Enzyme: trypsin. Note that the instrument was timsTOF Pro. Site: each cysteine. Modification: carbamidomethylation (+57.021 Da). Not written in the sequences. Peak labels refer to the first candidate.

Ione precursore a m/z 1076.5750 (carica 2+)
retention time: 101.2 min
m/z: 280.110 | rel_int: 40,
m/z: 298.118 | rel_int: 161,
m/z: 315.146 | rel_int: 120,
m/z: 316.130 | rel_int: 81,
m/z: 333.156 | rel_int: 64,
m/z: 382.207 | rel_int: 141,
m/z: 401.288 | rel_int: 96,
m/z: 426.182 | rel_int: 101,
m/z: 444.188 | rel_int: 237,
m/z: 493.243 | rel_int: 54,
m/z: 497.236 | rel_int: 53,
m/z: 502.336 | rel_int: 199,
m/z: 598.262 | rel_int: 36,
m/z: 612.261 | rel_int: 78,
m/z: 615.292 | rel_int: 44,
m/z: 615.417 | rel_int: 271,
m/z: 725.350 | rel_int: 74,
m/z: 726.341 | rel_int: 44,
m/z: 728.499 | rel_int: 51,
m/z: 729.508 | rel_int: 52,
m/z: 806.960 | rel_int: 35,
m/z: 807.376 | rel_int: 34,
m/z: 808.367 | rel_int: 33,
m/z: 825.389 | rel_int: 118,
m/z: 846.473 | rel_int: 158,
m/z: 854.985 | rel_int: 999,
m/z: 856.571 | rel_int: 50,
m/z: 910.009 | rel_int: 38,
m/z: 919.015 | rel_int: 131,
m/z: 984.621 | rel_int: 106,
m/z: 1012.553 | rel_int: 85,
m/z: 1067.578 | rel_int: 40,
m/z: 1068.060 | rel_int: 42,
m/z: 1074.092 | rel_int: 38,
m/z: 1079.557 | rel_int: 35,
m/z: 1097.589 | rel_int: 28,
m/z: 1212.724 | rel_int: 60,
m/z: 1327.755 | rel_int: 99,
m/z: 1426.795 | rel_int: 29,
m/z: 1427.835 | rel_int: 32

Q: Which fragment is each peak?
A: 401.288 y(3)+, 502.336 y(4)+, 615.417 y(5)+, 728.499 y(6)+, 856.571 y(7)+, 984.621 y(8)+, 1212.724 y(10)+, 1327.755 y(11)+, 854.985 y(15)++, 919.015 y(16)++, 316.130 b(2)+, 444.188 b(3)+, 598.262 b(5)+, 825.389 b(7)+, 846.473 y(15)-NH3++, 910.009 y(16)-H2O++, 298.118 b(2)-H2O+, 426.182 b(3)-H2O+, 807.376 b(7)-H2O+, 808.367 b(7)-NH3+, 1067.578 prec-H2O++, 1068.060 prec-NH3++, 315.146 internal-WQ, 382.207 internal-PGQV, 497.236 internal-PGQVD, 612.261 internal-PGQVDD

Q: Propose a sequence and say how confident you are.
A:
1. (+42.01)-SWQPGQVDDLQQILTLLR | 0.99

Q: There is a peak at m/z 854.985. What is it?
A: The peak at m/z 854.985 comes from y(15)++, that is, the last 15 residues (PGQVDDLQQILTLLR), charge 2+.

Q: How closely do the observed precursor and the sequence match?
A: The error is +1.4 ppm, given a calculated m/z of 1076.5735.

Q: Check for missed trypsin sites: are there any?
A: None.

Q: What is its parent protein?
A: Transportin-1 (EDS130_LOCUS14979, A0A814GZU1, Adineta ricciae), residues 2 to 19; it is shared, with other genes numbering 2.